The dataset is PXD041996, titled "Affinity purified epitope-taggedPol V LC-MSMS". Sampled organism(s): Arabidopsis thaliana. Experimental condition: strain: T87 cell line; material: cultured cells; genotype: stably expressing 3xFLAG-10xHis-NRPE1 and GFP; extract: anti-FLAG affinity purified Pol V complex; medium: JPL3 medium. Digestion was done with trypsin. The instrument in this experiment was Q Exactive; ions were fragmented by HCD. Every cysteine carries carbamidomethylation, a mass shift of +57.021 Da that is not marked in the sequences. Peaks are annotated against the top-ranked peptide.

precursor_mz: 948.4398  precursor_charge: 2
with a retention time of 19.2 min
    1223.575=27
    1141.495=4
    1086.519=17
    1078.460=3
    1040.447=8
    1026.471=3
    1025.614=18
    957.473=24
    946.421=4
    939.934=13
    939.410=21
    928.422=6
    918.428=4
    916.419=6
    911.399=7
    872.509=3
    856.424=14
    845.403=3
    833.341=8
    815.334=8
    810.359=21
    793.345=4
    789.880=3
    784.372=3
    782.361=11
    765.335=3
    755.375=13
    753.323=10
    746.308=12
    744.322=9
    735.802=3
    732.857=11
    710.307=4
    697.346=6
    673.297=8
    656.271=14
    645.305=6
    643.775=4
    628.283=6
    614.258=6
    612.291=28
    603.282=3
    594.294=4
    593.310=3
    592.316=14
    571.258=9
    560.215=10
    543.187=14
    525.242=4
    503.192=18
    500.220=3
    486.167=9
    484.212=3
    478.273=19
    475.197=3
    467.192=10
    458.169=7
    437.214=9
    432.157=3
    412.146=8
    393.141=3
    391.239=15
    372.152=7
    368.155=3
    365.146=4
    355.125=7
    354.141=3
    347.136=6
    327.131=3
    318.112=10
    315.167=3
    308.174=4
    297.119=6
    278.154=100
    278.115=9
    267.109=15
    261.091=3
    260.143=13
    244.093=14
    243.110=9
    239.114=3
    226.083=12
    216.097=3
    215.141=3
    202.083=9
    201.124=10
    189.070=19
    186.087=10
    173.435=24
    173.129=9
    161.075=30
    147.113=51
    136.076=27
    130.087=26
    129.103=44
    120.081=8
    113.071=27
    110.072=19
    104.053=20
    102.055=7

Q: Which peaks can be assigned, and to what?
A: 102.055: E immonium, 104.053: M immonium, 110.072: H immonium, 129.103: y1-H2O, 130.087: y1-NH3, 136.076: Y immonium, 147.113: y1, 161.075: a2, 173.129: internal SI-CO, 186.087: internal NA, 189.070: b2, 201.124: internal SI, 202.083: internal NS, 216.097: internal EN-CO, 226.083: internal EN-H2O, 239.114: internal HE-CO, 243.110: internal NAG, 244.093: internal EN, 260.143: y2-H2O, 261.091: internal ME, 267.109: internal HE, 278.115: internal YN, 278.154: y2, 308.174: internal GIH, 315.167: internal NSI, 318.112: b3, 347.136: internal YNS-H2O, 365.146: internal YNS, 368.155: internal HET, 372.152: internal ENAG, 391.239: y3, 432.157: b4, 437.214: internal GIHE, 475.197: a5, 478.273: y4, 486.167: b5-NH3, 503.192: b5, 543.187: b6-NH3, 560.215: b6, 571.258: b11++, 592.316: y5, 603.282: y10-H2O++, 612.291: y10++, 643.775: b12-H2O++, 645.305: a7, 656.271: b7-NH3, 673.297: b7, 697.346: y12++, 732.857: y13++, 744.322: b14-H2O++, 753.323: b14++, 755.375: y6, 782.361: a8, 789.880: y14++, 810.359: b8, 845.403: y15-H2O++, 856.424: y7, 939.410: b9, 939.934: p-NH3++, 957.473: y8, 1040.447: b10, 1086.519: y9, 1141.495: b11, 1223.575: y10

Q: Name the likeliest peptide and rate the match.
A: GMENAGIHETTYNSIMK
Confidence: 0.99

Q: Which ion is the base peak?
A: mz=278.154; ion=y2; description=the last 2 residues (MK), charge 1+

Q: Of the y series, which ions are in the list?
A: y1, y2, y3, y4, y5, y6, y7, y8, y9, y10, y12, y13 and y14.

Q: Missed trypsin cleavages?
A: No missed sites.